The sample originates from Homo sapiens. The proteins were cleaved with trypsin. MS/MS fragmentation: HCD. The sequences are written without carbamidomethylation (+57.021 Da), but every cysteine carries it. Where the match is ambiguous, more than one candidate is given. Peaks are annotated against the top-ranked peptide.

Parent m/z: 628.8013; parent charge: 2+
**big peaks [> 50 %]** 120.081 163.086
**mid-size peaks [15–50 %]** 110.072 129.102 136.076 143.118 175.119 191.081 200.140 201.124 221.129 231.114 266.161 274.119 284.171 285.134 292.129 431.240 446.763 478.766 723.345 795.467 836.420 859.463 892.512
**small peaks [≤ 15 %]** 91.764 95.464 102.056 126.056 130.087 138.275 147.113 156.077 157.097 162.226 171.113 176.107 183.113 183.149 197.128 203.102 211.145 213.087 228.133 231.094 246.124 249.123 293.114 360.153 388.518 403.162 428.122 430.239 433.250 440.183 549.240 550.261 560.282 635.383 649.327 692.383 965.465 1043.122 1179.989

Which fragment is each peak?
mz,ion
147.11,y1 +K
284.17,y2 +H
431.24,y3 +F
560.28,y4 +E
723.35,y5 +Y
836.42,y6 +I
965.47,y7 +E
191.08,b1 +(+43.01)-F
292.13,b2 +T
129.10,y1-H2O
130.09,y1-NH3
266.16,y2-H2O
274.12,b2-H2O
403.16,b3-H2O
163.09,a1
285.13,int(FH)
293.11,int(YE)
440.18,int(YEF)
102.06,immonium E
110.07,immonium H
120.08,immonium F
136.08,immonium Y

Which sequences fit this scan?
(+43.01)-FTEIYEFHK
ID confidence: near certain